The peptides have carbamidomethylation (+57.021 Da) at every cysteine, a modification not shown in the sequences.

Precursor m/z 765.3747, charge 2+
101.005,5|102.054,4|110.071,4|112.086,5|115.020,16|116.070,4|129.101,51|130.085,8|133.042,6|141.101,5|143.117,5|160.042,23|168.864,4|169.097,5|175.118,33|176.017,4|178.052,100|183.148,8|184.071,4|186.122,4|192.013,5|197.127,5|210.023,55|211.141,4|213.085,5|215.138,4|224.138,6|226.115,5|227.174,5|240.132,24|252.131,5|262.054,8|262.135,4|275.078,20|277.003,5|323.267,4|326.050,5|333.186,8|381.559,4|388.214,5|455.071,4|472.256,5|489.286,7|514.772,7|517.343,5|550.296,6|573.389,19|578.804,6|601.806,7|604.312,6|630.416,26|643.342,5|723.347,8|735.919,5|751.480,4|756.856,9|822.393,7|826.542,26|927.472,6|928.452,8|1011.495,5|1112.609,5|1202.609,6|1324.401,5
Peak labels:
y1 +R: 175.118
y3 +TG: 333.186
y4 +R: 489.286
y5 +D: 604.312
y9^2+: 514.772
y10^2+ +A: 550.296
y11^2+ +G: 578.804
b2 +CN: 275.078
y4-NH3: 472.256
a1: 133.042
precursor-NH3^2+: 756.856
immonium R-NH3: 112.086
Likeliest peptide: CNVGAPIVDDRTGR
Confidence: 99%
Next best: none in contention
Mods: only the fixed ones | Formula: C61H104N22O22S | Precursor error: -4.4 ppm | Intensity explained: 17% | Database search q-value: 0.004 | Source protein: Electron transfer oxidoreductase (SCO4559, Q9XAQ1) | Precursor neutral mass: 1528.735 Da | Residues the ladder does not order: C1-N2, P6-D9, T12-G13

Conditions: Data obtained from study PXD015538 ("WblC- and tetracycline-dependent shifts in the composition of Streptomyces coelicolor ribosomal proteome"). Sample from Streptomyces coelicolor A3(2). Digestion of the proteins employed trypsin. The spectra come from Q Exactive, and fragmentation was by HCD.